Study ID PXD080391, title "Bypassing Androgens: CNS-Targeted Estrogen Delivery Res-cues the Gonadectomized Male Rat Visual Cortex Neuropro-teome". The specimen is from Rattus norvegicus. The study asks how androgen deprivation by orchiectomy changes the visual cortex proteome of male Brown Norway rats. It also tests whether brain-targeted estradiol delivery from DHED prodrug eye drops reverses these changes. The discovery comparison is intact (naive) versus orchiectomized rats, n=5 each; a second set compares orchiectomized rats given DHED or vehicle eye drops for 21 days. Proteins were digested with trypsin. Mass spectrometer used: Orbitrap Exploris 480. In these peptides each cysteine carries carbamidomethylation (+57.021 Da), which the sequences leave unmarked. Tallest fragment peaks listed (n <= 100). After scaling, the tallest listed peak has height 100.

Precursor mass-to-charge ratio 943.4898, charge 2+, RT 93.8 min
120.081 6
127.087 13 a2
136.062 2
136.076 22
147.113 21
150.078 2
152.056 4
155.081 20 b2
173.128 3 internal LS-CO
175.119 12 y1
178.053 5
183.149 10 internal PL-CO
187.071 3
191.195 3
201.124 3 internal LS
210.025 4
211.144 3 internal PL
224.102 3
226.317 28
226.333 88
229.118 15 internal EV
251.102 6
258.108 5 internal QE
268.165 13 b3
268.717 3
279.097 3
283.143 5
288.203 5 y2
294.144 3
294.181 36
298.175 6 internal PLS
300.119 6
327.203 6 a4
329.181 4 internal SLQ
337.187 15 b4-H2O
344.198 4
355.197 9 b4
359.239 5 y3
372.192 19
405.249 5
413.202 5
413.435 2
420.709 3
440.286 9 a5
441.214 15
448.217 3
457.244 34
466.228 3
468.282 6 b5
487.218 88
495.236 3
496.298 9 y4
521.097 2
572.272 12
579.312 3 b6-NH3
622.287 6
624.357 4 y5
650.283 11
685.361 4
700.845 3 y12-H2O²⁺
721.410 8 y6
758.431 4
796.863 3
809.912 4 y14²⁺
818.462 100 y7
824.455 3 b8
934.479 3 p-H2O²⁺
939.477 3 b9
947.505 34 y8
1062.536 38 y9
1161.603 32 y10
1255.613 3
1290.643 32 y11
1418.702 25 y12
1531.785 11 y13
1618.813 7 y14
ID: GPLSLQEVDEPPQHALR (99%)
Modified residues: none
Matched intensity: 50%
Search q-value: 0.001
Protein: Phosphatidylethanolamine-binding protein 1 (Pebp1, P31044)
Position in protein: 10-26
Stretches of unproven order: G1-P2